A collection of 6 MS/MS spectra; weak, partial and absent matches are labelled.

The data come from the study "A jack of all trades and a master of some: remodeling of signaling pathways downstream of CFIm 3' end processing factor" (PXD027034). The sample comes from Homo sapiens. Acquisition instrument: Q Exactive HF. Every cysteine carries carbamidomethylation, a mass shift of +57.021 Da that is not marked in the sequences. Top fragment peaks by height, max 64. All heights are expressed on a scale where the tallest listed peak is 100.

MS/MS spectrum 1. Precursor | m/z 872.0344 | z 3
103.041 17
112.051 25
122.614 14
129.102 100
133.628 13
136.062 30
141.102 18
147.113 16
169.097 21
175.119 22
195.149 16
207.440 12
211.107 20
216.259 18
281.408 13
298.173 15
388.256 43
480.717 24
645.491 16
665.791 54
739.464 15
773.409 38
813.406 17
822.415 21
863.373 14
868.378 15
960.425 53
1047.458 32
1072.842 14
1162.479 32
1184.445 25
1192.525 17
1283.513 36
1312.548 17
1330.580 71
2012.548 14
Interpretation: unassigned

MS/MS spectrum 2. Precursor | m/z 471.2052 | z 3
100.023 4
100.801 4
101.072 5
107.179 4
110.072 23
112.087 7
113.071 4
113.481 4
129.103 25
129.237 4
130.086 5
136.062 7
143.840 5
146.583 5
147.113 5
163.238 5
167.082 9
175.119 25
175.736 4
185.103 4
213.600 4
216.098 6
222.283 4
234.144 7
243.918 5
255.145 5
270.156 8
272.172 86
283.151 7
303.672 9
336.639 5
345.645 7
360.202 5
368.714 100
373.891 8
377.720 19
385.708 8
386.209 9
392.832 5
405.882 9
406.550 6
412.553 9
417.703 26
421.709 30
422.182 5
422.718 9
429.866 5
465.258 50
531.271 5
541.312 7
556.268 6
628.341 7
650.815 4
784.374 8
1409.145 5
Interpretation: not identified

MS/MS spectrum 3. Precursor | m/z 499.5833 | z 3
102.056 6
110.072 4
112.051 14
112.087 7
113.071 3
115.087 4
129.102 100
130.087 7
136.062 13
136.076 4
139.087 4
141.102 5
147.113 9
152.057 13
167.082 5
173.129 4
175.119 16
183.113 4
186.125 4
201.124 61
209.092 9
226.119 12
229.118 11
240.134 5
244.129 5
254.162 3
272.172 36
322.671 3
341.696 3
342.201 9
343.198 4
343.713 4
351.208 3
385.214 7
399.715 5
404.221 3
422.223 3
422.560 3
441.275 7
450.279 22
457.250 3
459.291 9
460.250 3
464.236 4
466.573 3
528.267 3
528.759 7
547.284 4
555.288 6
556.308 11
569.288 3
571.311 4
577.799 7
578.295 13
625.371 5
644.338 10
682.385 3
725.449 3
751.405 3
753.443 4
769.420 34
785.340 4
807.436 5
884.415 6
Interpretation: unknown

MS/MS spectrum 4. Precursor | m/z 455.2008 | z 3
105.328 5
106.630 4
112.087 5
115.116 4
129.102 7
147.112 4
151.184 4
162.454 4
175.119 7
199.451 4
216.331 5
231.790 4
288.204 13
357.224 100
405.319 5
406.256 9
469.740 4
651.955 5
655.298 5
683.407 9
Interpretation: no confident match

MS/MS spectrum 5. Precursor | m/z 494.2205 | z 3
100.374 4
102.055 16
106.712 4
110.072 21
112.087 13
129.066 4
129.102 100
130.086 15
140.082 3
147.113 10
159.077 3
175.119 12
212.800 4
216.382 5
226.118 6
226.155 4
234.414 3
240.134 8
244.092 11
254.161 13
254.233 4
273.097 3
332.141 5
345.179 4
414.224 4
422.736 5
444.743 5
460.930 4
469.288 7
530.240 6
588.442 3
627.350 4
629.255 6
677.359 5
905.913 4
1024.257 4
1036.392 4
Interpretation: no confident match

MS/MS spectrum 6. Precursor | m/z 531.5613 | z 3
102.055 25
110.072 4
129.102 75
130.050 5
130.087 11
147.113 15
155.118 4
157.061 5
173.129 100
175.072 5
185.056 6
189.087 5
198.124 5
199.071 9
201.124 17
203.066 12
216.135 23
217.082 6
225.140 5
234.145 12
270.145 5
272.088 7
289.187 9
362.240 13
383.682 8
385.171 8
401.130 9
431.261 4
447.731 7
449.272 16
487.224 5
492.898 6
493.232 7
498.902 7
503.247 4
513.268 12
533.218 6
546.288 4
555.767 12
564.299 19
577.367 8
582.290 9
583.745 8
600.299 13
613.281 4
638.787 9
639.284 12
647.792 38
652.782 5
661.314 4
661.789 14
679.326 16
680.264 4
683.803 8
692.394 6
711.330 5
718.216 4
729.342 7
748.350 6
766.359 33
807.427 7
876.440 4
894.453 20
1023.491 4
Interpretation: KSLS[Phospho]DSESDDSKSK
Chance of being right: 0.65
Close rivals: KSLSDS[Phospho]ESDDSKSK [0.20]; KS[Phospho]LSDSESDDSKSK [0.10]
Annotated peaks (top candidate): y1 (147.113), y2 (234.145), y3 (362.240), y4 (449.272), y4++ (225.140), y5 (564.299), y6 (679.326), y7 (766.359), y7++ (383.682), b2 (216.135), b12++ (680.264), y1-H2O (129.102), y1-NH3 (130.087), y4-H2O (431.261), y5-H2O (546.288), y6-H2O (661.314), y7-H2O (748.350), y11-H3PO4++ (583.745), y13-H3PO4++ (683.803), b2-H2O (198.124), b5-H3PO4 (513.268), b6-H3PO4 (600.299), b7-H3PO4 (729.342), precursor-H3PO4+++ (498.902), Imm-E (102.055)